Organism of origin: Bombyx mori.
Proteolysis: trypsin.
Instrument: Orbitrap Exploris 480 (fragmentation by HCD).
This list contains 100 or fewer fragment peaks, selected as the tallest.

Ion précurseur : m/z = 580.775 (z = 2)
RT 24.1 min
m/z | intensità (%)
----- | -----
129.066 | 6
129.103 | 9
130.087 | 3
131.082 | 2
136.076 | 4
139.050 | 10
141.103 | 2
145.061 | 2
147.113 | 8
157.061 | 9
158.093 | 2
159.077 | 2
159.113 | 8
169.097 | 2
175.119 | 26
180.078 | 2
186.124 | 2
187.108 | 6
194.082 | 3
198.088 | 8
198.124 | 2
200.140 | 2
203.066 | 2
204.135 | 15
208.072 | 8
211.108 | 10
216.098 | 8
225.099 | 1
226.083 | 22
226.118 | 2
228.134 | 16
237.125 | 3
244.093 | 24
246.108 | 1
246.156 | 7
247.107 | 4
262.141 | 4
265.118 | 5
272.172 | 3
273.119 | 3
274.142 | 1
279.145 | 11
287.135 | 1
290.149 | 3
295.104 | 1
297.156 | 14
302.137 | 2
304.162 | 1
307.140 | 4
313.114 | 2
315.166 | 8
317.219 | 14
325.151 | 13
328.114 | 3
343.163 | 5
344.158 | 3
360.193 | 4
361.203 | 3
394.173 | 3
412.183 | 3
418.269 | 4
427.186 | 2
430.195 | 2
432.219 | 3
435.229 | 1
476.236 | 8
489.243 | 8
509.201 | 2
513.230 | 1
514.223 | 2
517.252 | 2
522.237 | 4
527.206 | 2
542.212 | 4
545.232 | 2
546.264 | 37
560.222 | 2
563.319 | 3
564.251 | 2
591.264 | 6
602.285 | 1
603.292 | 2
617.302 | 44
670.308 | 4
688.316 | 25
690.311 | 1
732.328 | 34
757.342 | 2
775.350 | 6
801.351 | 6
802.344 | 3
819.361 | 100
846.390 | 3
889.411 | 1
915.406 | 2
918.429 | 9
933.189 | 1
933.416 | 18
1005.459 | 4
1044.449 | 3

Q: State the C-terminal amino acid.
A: Residue: lysine (K).

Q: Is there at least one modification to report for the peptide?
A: Yes, namely deamidation on N7.

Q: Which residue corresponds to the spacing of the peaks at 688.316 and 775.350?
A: With a residue mass of 87.032, serine (S) matches the gap of 87.034.

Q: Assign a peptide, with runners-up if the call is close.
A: VQSASPN[Deamidated]DVDK
Probability: 99%
Other contenders: none close

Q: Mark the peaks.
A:
129.103  y1-18
130.087  y1-17
147.113  y1
200.140  a2
211.108  b2-17
228.134  b2
246.108  SAS internal
262.141  y2
287.135  QSA internal
297.156  b3-18
315.166  b3
328.114  PN[Deamidated]D internal
343.163  SASP internal
427.186  PN[Deamidated]DV internal
476.236  y4
522.237  y10-18^2
542.212  PN[Deamidated]DVD internal
591.264  y5
670.308  y6-18
688.316  y6
757.342  y7-18
775.350  y7
846.390  y8
915.406  y9-18
933.416  y9
1044.449  y10-17

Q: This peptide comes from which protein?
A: 10-formyltetrahydrofolate dehydrogenase (A0A8R2M4A7), residues 477 to 487.

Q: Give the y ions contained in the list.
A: y1, y2, y4, y5, y6, y7, y8 and y9.

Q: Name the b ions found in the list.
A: b2 and b3.